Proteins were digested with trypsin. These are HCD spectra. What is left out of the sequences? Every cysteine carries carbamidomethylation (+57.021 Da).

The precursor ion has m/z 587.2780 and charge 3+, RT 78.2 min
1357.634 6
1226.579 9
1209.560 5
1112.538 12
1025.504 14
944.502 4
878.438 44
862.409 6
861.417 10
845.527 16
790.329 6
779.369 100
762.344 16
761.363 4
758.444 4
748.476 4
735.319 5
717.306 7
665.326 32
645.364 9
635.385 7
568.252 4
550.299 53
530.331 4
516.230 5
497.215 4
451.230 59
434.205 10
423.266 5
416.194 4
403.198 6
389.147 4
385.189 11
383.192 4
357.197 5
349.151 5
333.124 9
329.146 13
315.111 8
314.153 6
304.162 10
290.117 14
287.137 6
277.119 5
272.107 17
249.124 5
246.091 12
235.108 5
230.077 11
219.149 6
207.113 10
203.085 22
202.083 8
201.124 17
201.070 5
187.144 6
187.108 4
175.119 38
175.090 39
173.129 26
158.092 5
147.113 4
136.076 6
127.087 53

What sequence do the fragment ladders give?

The 3+ precursor at m/z 587.2780 corresponds to a neutral mass of 1758.812 Da.

y fragments, read from the C-terminus, starting with one water and one proton (19.018):
y1 175.119: +156.101 = R
y2 304.162: +129.043 = E
y3 451.230: +147.068 = F
y4 550.299: +99.069 = V
y5 665.326: +115.027 = D
y6 779.369: +114.043 = N
y7 878.438: +99.069 = V
y8 1025.504: +147.066 = F
y9 1112.538: +87.034 = S
y10 1226.579: +114.041 = N
y11 1357.634: +131.055 = M
Gap between the last y ion and the whole peptide (MH+): 402.19 = a gap of unknown composition

The b series goes from the N-terminus, and its starting value is a proton (1.007):
b2 203.085: +202.078 = a gap that fits A + M, or D + S, or T + T (order open)
b3 290.117: +87.032 = S
b4 403.198: +113.081 = L/I
b? 735.319: +332.121 = a gap of unknown composition

These steps get as far as (202.078 Da)SLMNSFVNDVFER, leaving the gaps open. Read L as L or I.

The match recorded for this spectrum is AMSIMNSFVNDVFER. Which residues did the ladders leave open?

202.078 = AM (calculated 202.078)
Total: 1758.807 Da calculated, 1758.812 Da from the precursor.

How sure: very high
Marked peaks:
- 158.092: y1-NH3
- 173.129: internal-SI-CO
- 175.090: a2
- 175.119: y1
- 201.124: internal-SI
- 202.083: internal-NS
- 203.085: b2
- 207.113: internal-SF-CO
- 230.077: internal-ND
- 235.108: internal-SF
- 246.091: internal-MN
- 249.124: internal-FE-CO
- 272.107: b3-H2O
- 277.119: internal-FE
- 287.137: y2-NH3
- 290.117: b3
- 304.162: y2
- 315.111: internal-MNS-H2O
- 329.146: internal-VND
- 333.124: internal-MNS
- 349.151: internal-NSF
- 385.189: b4-H2O
- 403.198: b4
- 434.205: y3-NH3
- 451.230: y3
- 516.230: b5-H2O
- 550.299: y4
- 665.326: y5
- 717.306: b7-H2O
- 735.319: b7
- 761.363: y6-H2O
- 762.344: y6-NH3
- 779.369: y6
- 861.417: y7-NH3
- 878.438: y7
- 1025.504: y8
- 1112.538: y9
- 1209.560: y10-NH3
- 1226.579: y10
- 1357.634: y11